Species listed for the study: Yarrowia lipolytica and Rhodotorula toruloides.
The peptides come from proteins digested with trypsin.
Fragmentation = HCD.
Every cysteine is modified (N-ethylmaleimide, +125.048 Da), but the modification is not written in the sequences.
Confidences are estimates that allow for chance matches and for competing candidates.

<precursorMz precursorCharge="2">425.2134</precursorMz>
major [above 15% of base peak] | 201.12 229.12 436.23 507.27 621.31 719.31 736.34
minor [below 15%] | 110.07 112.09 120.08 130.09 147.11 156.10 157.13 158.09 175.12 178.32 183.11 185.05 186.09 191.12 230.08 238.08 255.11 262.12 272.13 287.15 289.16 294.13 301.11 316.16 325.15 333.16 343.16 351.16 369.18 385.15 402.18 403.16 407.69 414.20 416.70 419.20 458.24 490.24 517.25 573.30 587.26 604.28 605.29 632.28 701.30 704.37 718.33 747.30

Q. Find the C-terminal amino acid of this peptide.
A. That is arginine (R).

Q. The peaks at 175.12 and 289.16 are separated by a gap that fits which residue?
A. A difference of 114.04 is observed; it matches asparagine (N), residue mass 114.04.

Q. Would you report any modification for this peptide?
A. No, none.

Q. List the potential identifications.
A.
1. IDNAFNR - 99%

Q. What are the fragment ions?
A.
112.09,imm. R-NH3
120.08,imm. F
158.09,y1-NH3
175.12,y1
186.09,NA internal
201.12,a2
229.12,b2
230.08,DN internal
262.12,FN internal
272.13,y2-NH3
289.16,y2
301.11,DNA internal
325.15,b3-H2O
333.16,NAF internal
343.16,b3
414.20,b4
416.70,prec-NH3 2+
419.20,y3-NH3
436.23,y3
490.24,y4-NH3
507.27,y4
604.28,y5-NH3
621.31,y5
718.33,y6-H2O
719.31,y6-NH3
736.34,y6

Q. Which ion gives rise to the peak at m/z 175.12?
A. The ion observed at m/z 175.12 is y1. It represents the last residue (R), charge 1+.